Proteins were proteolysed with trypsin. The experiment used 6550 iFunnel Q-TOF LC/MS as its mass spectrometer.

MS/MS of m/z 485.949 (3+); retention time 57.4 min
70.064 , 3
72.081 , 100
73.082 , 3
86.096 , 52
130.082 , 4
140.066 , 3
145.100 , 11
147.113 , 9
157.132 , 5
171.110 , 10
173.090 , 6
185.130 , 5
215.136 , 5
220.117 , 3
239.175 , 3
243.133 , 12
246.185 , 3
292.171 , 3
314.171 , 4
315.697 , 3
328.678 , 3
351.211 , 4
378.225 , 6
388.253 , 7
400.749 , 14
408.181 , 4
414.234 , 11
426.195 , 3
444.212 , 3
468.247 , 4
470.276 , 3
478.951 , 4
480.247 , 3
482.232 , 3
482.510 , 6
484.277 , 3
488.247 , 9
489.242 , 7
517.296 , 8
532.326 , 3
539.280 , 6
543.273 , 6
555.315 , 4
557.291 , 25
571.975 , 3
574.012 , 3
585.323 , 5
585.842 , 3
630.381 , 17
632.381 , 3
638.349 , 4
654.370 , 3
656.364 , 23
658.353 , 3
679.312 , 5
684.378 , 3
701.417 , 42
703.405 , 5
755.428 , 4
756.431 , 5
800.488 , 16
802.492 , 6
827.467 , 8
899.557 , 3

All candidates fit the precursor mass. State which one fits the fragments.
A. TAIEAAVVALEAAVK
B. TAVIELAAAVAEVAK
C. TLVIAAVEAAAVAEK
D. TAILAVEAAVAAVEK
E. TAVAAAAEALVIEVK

A. b and y ion matches: 16 for A, 3 for B, 3 for C, 4 for D and 4 for E.

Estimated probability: 99%
Annotation:
72.081	imm. V
86.096	imm. L/I
145.100	a(2)
147.113	y(1)
157.132	internal AI-CO
173.090	b(2)
185.130	internal AI
243.133	internal IE
246.185	y(2)
314.171	internal AIE
315.697	y(6)++
351.211	y(7)++
388.253	y(4)
400.749	y(8)++
468.247	b(5)-H2O
517.296	y(5)
539.280	b(6)-H2O
557.291	b(6)
585.842	y(12)++
630.381	y(6)
638.349	b(7)-H2O
656.364	b(7)
701.417	y(7)
755.428	b(8)
800.488	y(8)
899.557	y(9)